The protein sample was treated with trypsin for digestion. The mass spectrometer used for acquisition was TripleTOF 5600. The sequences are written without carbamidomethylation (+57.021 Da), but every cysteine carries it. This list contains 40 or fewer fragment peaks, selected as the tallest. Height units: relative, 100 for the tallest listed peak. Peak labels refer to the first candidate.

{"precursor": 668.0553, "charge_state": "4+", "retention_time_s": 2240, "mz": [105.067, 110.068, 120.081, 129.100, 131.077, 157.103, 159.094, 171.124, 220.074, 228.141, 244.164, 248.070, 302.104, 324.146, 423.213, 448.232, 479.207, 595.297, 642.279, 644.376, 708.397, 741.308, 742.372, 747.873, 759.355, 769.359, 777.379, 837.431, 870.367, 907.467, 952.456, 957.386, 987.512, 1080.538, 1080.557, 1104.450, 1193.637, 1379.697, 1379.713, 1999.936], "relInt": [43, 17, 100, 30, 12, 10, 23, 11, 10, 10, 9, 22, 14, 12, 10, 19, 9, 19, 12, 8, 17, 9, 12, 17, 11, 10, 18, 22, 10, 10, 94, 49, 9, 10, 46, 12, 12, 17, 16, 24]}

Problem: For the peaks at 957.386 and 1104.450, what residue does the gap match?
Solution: Observed 147.064, residue mass 147.068, matched to phenylalanine (F).

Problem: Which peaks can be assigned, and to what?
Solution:
| m/z | ion |
|---|---|
| 448.232 | y(3) |
| 595.297 | y(4) |
| 708.397 | y(5) |
| 837.431 | y(6) |
| 952.456 | y(7) |
| 1080.557 | y(8) |
| 1193.637 | y(9) |
| 1379.697 | y(11) |
| 747.873 | y(12)(2+) |
| 1999.936 | y(17) |
| 248.070 | b(2) |
| 741.308 | b(6) |
| 957.386 | b(8) |
| 479.207 | b(8)(2+) |
| 1104.450 | b(9) |
| 220.074 | a(2) |
| 324.146 | internal-WH |
| 423.213 | internal-VWH |
| 120.081 | immonium F |
| 159.094 | immonium W |

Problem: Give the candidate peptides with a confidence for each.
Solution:
#1 SCVWHATDFADGELKDELFCIR - 99%

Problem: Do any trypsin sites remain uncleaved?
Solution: Missed cleavages: 1; C-terminal to K15.

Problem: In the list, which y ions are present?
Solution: y3, y4, y5, y6, y7, y8, y9, y11, y12 and y17.

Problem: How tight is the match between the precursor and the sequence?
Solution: By calculation the m/z is 668.0585, which means an error of -4.8 ppm.